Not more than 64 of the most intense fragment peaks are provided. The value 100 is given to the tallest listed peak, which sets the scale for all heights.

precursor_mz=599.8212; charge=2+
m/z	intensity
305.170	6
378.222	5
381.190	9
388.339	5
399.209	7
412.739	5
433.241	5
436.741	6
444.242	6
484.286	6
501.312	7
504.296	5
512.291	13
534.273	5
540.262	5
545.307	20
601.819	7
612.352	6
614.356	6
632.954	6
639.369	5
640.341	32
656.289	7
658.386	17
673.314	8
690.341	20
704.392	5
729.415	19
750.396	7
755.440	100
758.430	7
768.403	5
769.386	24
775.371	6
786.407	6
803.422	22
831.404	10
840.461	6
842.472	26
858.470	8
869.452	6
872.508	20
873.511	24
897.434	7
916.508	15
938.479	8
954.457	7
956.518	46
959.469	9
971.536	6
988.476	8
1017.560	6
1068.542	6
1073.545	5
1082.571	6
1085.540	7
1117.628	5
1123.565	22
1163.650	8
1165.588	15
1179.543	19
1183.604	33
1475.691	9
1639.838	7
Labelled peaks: y5+ 545.307, y6+ 658.386, y7+ 755.440, y7++ 378.222, y8+ 842.472, y9+ 956.518, y10+ 1085.540, y8-H2O++ 412.739, y10-NH3+ 1068.542, y10-H2O++ 534.273
Proposed peptide: LENSPLGEALR
Assignment confidence: near certain, 99%
Molecular formula: C51H87N15O18 | Calculated mass: 1197.6354 Da | Explained intensity: 30% | Backbone bonds with an ion: 6 of 10 | Protein's organism: Homo sapiens | Order not shown by the fragments: G7-R11

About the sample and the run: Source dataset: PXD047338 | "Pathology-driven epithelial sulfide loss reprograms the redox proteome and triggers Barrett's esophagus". Sample species: Homo sapiens. Recorded for this sample: material: esophageal biopsy. Peptides were produced with trypsin as the protease. Run on timsTOF Pro 2.